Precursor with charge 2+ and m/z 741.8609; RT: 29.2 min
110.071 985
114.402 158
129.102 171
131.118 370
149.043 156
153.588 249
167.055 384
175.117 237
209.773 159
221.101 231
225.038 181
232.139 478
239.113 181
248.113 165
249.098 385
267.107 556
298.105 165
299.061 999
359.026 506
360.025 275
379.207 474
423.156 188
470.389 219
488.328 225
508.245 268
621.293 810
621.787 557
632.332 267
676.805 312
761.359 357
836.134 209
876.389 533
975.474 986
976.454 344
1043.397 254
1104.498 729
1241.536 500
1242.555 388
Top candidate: IQHEVDETLGEGR (confidence 0.99)
Mods: none | Monoisotopic mass: 1481.7110 Da | Error: -2.6 ppm | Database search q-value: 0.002 | Protein: Putative Cytochrome P450 (NITMOv2_0520, A0A0K2G7L5) | Protein's organism: Nitrospira moscoviensis | Neutral mass: 1481.707 Da | Stretches of unproven order: I1-Q2, T8-E11
Fragment annotation:
  175.117 y1
  232.139 y2
  632.332 y6
  761.359 y7
  876.389 y8
  975.474 y9
  1104.498 y10
  621.293 y11^2+
  379.207 b3
  508.245 b4
  676.805 y12-17^2+
  239.113 int(HE-28)
  249.098 int(HE-18)
  267.107 int(HE)
  110.071 imm. H

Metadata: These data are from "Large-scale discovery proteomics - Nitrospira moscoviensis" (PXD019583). The sample was obtained from Nitrospira moscoviensis. The peptides come from proteins digested with trypsin. The data come from Q Exactive.